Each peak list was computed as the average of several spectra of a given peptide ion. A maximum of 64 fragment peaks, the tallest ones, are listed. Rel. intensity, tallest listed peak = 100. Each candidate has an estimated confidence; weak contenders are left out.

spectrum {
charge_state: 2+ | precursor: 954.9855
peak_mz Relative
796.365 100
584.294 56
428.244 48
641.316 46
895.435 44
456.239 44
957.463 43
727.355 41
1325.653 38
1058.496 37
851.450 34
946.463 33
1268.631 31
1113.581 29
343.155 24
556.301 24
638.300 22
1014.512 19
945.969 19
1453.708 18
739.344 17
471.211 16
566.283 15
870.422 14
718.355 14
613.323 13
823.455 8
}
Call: GLDGIQGPIYVGTGC(cam)VFR, near certain, 99%
Intensity explained: 91%
Peak annotations: b4 = 343.16; a5 = 428.24; b5 = 456.24; a6 = 556.30; b6-H2O = 566.28; b6 = 584.29; a7 = 613.32; y5 = 638.30; b7 = 641.32; y13-H2O²⁺ = 718.36; y13²⁺ = 727.36; y6 = 739.34; y7 = 796.37; a9 = 823.46; b9 = 851.45; y8 = 895.44; prec-H2O²⁺ = 945.97; prec-NH3²⁺ = 946.46; b10 = 1014.51; y9 = 1058.50; b11 = 1113.58; y11 = 1268.63; y12 = 1325.65; y13 = 1453.71

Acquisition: The sample was obtained from Zea mays. Fragmentation type: CID.